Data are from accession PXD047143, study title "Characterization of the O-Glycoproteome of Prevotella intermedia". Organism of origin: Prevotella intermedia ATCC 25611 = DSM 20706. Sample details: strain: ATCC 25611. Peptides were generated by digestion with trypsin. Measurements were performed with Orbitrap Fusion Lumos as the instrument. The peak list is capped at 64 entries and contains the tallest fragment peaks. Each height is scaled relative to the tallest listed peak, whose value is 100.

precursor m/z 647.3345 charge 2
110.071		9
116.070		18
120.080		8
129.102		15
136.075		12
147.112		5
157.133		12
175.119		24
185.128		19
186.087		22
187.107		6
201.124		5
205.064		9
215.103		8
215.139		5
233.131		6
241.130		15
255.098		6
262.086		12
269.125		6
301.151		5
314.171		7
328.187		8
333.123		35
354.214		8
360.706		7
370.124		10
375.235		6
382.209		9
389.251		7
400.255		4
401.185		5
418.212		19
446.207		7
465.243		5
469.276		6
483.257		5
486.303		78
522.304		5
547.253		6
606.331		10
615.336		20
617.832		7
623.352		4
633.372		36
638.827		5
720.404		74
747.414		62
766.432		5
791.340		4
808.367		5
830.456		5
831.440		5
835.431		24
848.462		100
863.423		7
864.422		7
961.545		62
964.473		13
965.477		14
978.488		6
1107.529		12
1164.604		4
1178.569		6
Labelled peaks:
y1 +R	175.119
y3 +TI	389.251
y4 +P	486.303
y5 +F	633.372
y6 +N	747.414
y7 +T	848.462
y8 +L	961.545
b3 +AGG	186.087
b4 +M(+15.99)	333.123
b5 +L	446.207
b6 +T	547.253
b8 +NF	808.367
y4-NH3	469.276
y7-H2O	830.456
y7-NH3	831.440
b4-CH4SO	269.125
b5-CH4SO	382.209
b6-CH4SO	483.257
b8-NH3	791.340
a5	418.212
parent-CH4SO^2	615.336
parent-NH3^2	638.827
internal GM(+15.99)	205.064
internal LT	215.139
internal GGM(+15.99)	262.086
F immonium	120.080
Proposed sequence: AGGM(+15.99)LTNFPTIR
Reliability: 0.99
Modifications: oxidation on M4
Molecular formula: C56H92N16O17S
Mass error: -0.2 ppm
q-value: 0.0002
From protein: Small ribosomal subunit protein uS2 (rpsB, A0A2G9IGJ8)
Protein's organism: Prevotella intermedia
Observed mass: 1292.654 Da
Order taken from the database: A1-G3, T10-I11